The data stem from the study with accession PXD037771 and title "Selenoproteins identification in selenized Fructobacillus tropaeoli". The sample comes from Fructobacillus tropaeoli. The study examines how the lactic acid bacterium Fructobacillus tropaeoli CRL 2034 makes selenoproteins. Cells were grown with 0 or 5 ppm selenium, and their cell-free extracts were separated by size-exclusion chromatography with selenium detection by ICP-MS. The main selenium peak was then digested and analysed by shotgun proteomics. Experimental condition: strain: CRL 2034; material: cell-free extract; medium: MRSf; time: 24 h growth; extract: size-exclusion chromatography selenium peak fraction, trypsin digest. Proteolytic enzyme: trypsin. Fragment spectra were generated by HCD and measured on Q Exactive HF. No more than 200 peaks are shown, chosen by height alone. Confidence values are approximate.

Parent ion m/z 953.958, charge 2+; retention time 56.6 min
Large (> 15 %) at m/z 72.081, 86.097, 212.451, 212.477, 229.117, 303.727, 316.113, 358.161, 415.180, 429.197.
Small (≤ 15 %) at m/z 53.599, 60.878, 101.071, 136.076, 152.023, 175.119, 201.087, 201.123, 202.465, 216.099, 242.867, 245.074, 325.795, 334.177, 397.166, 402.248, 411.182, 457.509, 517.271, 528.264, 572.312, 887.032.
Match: LDEAVYAGEVDLDDVQR (prob. 90%)
Formula: C81H127N21O32; Calculated mass: 1905.8956 Da; Share of listed intensity explained: 59%; Bonds covered: 7 of 16; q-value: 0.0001; Precursor neutral mass: 1905.901 Da; Residues the ladder does not order: L1-D2, Y6-D13, V15-Q16
Peak labels:
ion	m/z
imm(V)	72.081
imm(L/I)	86.097
imm(Q)	101.071
imm(Y)	136.076
y1	175.119
internal EA	201.087
a2	201.123
b2	229.117
internal DE	245.074
internal DEA	316.113
internal AVY	334.177
b3	358.161
y3	402.248
b4-H2O	411.182
internal DEAV	415.180
b4	429.197
y4	517.271
b5	528.264